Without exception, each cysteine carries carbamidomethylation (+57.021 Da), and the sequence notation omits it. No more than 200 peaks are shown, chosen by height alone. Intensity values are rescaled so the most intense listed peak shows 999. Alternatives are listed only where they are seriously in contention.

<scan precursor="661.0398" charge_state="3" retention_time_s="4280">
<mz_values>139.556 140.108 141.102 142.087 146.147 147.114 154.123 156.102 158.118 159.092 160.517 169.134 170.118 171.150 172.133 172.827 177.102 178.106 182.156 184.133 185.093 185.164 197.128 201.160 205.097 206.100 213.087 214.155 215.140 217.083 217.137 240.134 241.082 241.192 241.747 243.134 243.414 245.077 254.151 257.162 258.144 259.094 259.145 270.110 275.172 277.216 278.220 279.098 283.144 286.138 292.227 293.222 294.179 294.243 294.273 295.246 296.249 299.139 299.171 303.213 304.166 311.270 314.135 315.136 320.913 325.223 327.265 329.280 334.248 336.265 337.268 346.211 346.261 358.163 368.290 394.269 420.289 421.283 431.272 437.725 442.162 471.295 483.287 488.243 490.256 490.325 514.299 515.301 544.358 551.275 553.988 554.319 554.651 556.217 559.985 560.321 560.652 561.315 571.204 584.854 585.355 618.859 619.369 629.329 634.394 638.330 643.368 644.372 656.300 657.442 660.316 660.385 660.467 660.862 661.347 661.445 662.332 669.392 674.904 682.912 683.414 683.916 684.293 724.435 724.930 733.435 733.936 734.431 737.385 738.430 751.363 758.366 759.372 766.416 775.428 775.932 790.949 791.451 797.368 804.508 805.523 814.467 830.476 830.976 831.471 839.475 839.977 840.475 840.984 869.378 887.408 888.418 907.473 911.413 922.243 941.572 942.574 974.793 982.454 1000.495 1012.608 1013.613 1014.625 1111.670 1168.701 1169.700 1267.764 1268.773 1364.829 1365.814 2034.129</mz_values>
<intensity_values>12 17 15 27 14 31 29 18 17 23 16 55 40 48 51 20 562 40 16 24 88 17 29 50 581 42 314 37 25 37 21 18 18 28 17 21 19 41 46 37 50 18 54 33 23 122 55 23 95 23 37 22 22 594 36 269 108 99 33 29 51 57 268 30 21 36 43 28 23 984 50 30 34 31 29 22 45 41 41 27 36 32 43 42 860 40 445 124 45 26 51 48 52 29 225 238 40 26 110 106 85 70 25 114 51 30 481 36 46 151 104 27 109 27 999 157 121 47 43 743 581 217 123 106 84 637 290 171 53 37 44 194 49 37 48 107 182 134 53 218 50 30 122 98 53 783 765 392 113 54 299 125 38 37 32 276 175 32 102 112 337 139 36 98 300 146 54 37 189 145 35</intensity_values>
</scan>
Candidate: GFVPDTPVGVAHFLLQRK
How sure: 0.99
Other possibilities: none close
Molecular formula: C93H145N25O23 | Precursor error: +1.5 ppm | Matched intensity: 52% | Bond coverage: 16 of 17 | Protein: IQ motif and SEC7 domain-containing protein 1 (IQSEC1, Q6DN90) | Organism: Homo sapiens
Fragment ions: 147.114: y1, 303.213: y2, 431.272: y3, 544.358: y4, 657.442: y5, 804.508: y6, 941.572: y7, 471.295: y7^2, 1012.608: y8, 1111.670: y9, 1168.701: y10, 584.854: y10^2, 1267.764: y11, 634.394: y11^2, 1364.829: y12, 682.912: y12^2, 733.435: y13^2, 790.949: y14^2, 839.475: y15^2, 559.985: y15^3, 205.097: b2, 304.166: b3, 775.932: b15^2, 724.435: y13-H2O^2, 830.476: y15-H2O^2, 177.102: a2, 169.134: internal VP-CO, 185.093: internal PD-CO, 197.128: internal VP, 213.087: internal PD, 217.083: internal DT, 254.151: internal PVG, 314.135: internal PDT, 561.315: internal PVGVAH, 178.106: a2 M+1, 206.100: b2 M+1, 315.136: internal PDT M+1, 560.321: y15^3 M+1, 560.652: y15^3 M+2, 585.355: y10^2 M+1, 683.414: y12^2 M+1, 683.916: y12^2 M+2, 724.930: y13-H2O^2 M+1, 733.936: y13^2 M+1, 734.431: y13^2 M+2, 791.451: y14^2 M+1, 830.976: y15-H2O^2 M+1, 831.471: y15-H2O^2 M+2, 839.977: y15^2 M+1, 840.475: y15^2 M+2, 840.984: y15^2 M+3, 942.574: y7 M+1, 1013.613: y8 M+1, 1014.625: y8 M+2, 1169.700: y10 M+1, 1268.773: y11 M+1

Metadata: The sample originates from Homo sapiens. Sample conditions: strain: U2OS; treatment: hydroxyurea; time: 2 h; extract: His10-SUMO-2 conjugate purification (denaturing). Proteins were cut into peptides with trypsin. Fragmentation mode: HCD.